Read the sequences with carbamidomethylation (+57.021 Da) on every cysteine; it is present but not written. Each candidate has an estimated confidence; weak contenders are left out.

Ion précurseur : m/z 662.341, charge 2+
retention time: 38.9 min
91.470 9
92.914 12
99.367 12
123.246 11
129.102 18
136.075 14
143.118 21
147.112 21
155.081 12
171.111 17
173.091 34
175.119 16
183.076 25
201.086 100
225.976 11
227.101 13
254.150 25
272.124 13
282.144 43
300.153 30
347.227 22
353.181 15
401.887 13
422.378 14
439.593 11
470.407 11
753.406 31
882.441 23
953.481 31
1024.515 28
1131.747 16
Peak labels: 201.086: b2 | 282.144: b3-H2O | 173.091: a2 | 953.481: y9 | 753.406: y7 | 300.153: b3 | 1024.515: y10 | 183.076: b2-H2O | 882.441: y8 | 347.227: y3 | 147.112: y1 | 143.118: AV-CO internal | 129.102: y1-H2O | 171.111: AV internal | 353.181: b4-H2O | 136.075: Y immonium
Call: EAVAAESYGVTVK [confident]
Mods: none
Elemental formula: C58H94N14O21
Cleavages seen: 7 of 12
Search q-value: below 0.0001
Protein's organism: Nitrospira moscoviensis
Observed mass: 1322.667 Da
Stretches of unproven order: E1-A2, S7-V10, T11-V12

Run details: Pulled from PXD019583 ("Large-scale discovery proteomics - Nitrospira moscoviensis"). Derived from Nitrospira moscoviensis. Proteolysis was carried out with trypsin. Data were collected on Q Exactive.